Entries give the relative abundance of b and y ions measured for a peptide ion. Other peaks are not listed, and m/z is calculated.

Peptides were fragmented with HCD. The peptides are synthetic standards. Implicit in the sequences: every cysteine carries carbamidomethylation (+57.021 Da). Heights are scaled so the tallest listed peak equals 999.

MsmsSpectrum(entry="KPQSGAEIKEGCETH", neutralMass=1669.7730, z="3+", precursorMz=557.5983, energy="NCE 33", mzs=[156.0768, 226.1550, 257.1244, 354.2136, 386.1670, 430.6820, 487.2240, 534.7878, 563.2986, 569.3042, 603.2191, 615.7746, 643.3139, 659.2906, 698.3468, 707.8352, 723.3199, 732.2617, 758.3590, 771.8463, 811.4308, 860.3567, 939.5258, 973.4407, 1317.5740], intensities=[999, 120, 360, 50, 50, 370, 390, 150, 30, 120, 440, 50, 20, 210, 679, 100, 120, 649, 150, 659, 599, 270, 40, 50, 40], ion=["y1", "b2", "y2", "b3", "y3", "y7++", "y8++", "b10++", "b11++", "b6", "y5", "y11++", "b12++", "y12++", "b7", "b13++", "y13++", "y6", "b14++", "y14++", "b8", "y7", "b9", "y8", "y12"])

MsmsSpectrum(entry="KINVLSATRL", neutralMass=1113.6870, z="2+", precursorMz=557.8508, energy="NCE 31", mzs=[242.1863, 288.2030, 356.2292, 389.2507, 455.2976, 460.2878, 492.3035, 547.3198, 568.3817, 655.4138, 660.4039, 759.4723, 873.5153, 986.5993], intensities=[110, 20, 40, 20, 90, 80, 50, 430, 70, 20, 539, 230, 999, 370], ion=["b2", "y2", "b3", "y3", "b4", "y4", "b9++", "y5", "b5", "b6", "y6", "y7", "y8", "y9"])

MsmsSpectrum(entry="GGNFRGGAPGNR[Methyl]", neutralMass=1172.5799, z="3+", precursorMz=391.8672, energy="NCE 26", mzs=[115.0502, 189.1346, 229.1295, 303.1775, 360.1990, 399.7201, 457.2518, 473.2543, 528.2889, 530.2758, 532.2626, 558.7865, 642.3318, 646.3056, 717.3427], intensities=[100, 50, 999, 40, 350, 80, 639, 460, 10, 549, 70, 40, 40, 90, 300], ion=["b2", "y1", "y4++", "y2", "y3", "y8++", "y4", "y9++", "y5", "y10++", "b5", "y11++", "y7", "b7", "b8"])

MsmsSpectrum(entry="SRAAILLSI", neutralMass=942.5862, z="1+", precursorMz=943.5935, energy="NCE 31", mzs=[244.1404, 315.1775, 386.2146, 499.2987, 612.3828, 725.4669, 812.4988], intensities=[483, 322, 322, 612, 838, 902, 999], ion=["b2", "b3", "b4", "b5", "b6", "b7", "b8"])

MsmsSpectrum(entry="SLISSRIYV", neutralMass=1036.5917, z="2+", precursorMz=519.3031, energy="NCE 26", mzs=[118.0863, 201.1234, 281.1496, 314.2074, 322.6899, 401.2395, 419.2451, 550.3348, 637.3668, 644.3726, 724.3988, 757.4567, 837.4828, 920.5200], intensities=[40, 490, 90, 80, 20, 30, 140, 20, 150, 50, 999, 190, 919, 70], ion=["y1", "b2", "y2", "b3", "b6++", "b4", "y7++", "y4", "y5", "b6", "y6", "b7", "y7", "b8"])

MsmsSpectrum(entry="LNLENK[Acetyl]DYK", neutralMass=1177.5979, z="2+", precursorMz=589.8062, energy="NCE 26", mzs=[147.1128, 228.1343, 310.1761, 341.2183, 425.2031, 470.2609, 476.2427, 533.2642, 584.3038, 595.3086, 709.3515, 754.4094, 838.3941, 869.4363, 951.4782, 1032.4996, 1065.5211], intensities=[80, 819, 210, 120, 50, 40, 120, 100, 20, 100, 559, 20, 649, 40, 999, 20, 320], ion=["y1", "b2", "y2", "b3", "y3", "b4", "y7++", "y8++", "b5", "y4", "y5", "b6", "y6", "b7", "y7", "b8", "y8"])

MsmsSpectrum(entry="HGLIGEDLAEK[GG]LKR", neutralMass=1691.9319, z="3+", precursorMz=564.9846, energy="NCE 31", mzs=[175.1190, 195.0876, 303.2139, 308.1717, 329.7216, 361.6770, 394.2429, 416.2980, 421.2558, 429.7614, 478.2773, 486.3035, 518.2589, 543.8170, 607.3198, 636.8489, 658.4359, 693.3910, 722.3468, 749.9330, 778.4437, 787.4785, 835.4308, 858.5156, 906.4680, 971.5997, 1035.5105, 1086.6266, 1272.6907], intensities=[549, 330, 180, 160, 150, 40, 180, 160, 280, 270, 90, 360, 120, 150, 150, 330, 290, 370, 999, 370, 609, 470, 200, 539, 120, 60, 70, 80, 110], ion=["y1", "b2", "y2", "b3", "y4++", "b7++", "y5++", "y3", "b4", "y6++", "b5", "y7++", "b10++", "y8++", "b6", "y10++", "y4", "y11++", "b7", "y12++", "y13++", "y5", "b8", "y6", "b9", "y7", "b10", "y8", "y10"])

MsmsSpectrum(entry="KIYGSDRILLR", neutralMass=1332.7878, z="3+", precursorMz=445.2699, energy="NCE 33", mzs=[175.1190, 242.1863, 288.2030, 335.7398, 401.2871, 465.2800, 514.3712, 546.8116, 603.3537], intensities=[200, 10, 30, 100, 20, 220, 30, 999, 669], ion=["y1", "b2", "y2", "y5++", "y3", "y8++", "y4", "y9++", "y10++"])

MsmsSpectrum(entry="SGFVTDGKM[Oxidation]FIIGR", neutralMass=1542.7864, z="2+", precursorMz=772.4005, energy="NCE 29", mzs=[175.1190, 232.1404, 292.1292, 345.2245, 391.1976, 458.3085, 469.2680, 492.2453, 526.7815, 577.3054, 605.3770, 607.2722, 626.8395, 700.3738, 728.8845, 752.4124, 937.5288, 1052.5558, 1153.6034, 1252.6719], intensities=[83, 291, 999, 208, 166, 83, 83, 83, 83, 333, 125, 83, 333, 166, 83, 166, 250, 250, 500, 83], ion=["y1", "y2", "b3", "y3", "b4", "y4", "y8++", "b5", "y9++", "y10++", "y5", "b6", "y11++", "y12++", "y13++", "y6", "y8", "y9", "y10", "y11"])

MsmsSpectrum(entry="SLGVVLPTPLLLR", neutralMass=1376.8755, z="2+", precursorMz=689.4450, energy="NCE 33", mzs=[175.1190, 201.1234, 258.1448, 288.2030, 357.2133, 401.2871, 405.2658, 456.2816, 461.8078, 569.3657, 611.4239, 712.4716, 809.5244, 922.6084, 1021.6768, 1177.7667], intensities=[130, 390, 999, 30, 509, 20, 50, 150, 20, 10, 70, 20, 969, 330, 350, 30], ion=["y1", "b2", "b3", "y2", "b4", "y3", "y7++", "b5", "y8++", "b6", "y5", "y6", "y7", "y8", "y9", "y11"])

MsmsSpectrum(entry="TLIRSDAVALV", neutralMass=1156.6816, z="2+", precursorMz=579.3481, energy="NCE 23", mzs=[118.0863, 215.1390, 231.1703, 302.2074, 428.7480, 464.2665, 520.8086, 757.4203, 856.4887, 927.5258, 943.5571, 1040.6099], intensities=[40, 20, 210, 50, 110, 390, 120, 60, 270, 999, 20, 130], ion=["y1", "b2", "y2", "y3", "b8++", "b9++", "b10++", "b7", "b8", "b9", "y9", "b10"])

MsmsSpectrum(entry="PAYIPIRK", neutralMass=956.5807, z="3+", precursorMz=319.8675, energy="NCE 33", mzs=[147.1128, 169.0972, 257.1790, 303.2139, 332.1605, 416.2980, 445.2445, 513.3508, 626.4348, 789.4981], intensities=[330, 649, 140, 190, 350, 310, 40, 999, 130, 20], ion=["y1", "b2", "y4++", "y2", "b3", "y3", "b4", "y4", "y5", "y6"])